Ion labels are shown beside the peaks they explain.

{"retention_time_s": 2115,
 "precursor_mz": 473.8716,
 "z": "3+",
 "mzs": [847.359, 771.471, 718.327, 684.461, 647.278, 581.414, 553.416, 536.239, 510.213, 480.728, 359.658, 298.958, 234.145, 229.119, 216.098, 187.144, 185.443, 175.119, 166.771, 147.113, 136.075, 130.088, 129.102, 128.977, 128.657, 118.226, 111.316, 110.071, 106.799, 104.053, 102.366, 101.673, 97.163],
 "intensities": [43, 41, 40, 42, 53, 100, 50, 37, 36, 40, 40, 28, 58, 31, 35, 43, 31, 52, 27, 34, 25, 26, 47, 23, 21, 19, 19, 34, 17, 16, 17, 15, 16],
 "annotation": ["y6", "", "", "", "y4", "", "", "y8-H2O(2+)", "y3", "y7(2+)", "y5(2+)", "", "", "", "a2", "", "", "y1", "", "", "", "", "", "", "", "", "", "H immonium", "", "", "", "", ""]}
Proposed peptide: NESELEAHLC[Cysteinyl]R
ID confidence: 0.85
Could also be: something unlisted [0.15]
Modifications: cysteinylation on C10
Formula: C55H90N18O22S2
Calculated mass: 1418.5918 Da
Precursor mass error: +0.8 ppm
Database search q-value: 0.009
Source protein: Cytoskeleton-associated protein 5 (CKAP5, Q14008)
Position in protein: 1786-1796
Taxon: Homo sapiens

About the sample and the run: The sample material stems from Homo sapiens. Conditions of this sample: strain: HCCLM3; material: cells; treatment: ionizing irradiation; extract: CRTC2 pull-down, tryptic digest. Digestion protease: trypsin. Run on Orbitrap Eclipse, fragmented with HCD.